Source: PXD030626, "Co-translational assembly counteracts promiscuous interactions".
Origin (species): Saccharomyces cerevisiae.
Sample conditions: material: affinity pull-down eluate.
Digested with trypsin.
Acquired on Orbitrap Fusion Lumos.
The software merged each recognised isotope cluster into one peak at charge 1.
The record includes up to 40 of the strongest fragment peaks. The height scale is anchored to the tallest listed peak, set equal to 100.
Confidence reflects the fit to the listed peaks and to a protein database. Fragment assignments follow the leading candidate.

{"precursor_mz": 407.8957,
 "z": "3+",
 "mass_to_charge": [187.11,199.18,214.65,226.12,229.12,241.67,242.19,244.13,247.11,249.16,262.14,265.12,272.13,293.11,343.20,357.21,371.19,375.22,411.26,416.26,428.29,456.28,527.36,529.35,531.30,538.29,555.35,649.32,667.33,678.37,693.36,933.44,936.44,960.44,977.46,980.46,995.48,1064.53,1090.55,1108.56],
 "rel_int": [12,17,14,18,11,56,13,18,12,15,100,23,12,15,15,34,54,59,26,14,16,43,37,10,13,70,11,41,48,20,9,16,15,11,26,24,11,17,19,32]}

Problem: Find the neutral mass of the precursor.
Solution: 1220.665 Da. Working: subtract the proton mass 1.00728 from the m/z, then multiply by 3.

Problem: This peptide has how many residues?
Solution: The peptide has 10 residues.

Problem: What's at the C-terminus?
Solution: K (lysine).

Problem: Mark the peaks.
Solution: y2 at 262.14; y3 at 375.22; y4 at 538.29; y5 at 667.33; b2 at 242.19; b3 at 357.21; b4 at 456.28; b5 at 555.35; y2-H2O at 244.13; y5-H2O at 649.32; a4 at 428.29; a5 at 527.36; internal VE at 229.12; internal EY-CO at 265.12; internal EY at 293.11; internal KDV at 343.20

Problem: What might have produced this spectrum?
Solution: LKDVVEYLDK
Match probability: 99%

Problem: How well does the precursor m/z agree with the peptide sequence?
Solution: m/z calculated: 407.8957. Resulting error: 0.0 ppm.

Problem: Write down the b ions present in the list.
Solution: b2, b3, b4 and b5.

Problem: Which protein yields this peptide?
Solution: 26S proteasome regulatory subunit RPN8 (RPN8, Q08723), residues 204 to 213.

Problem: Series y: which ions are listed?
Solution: y2, y3, y4 and y5.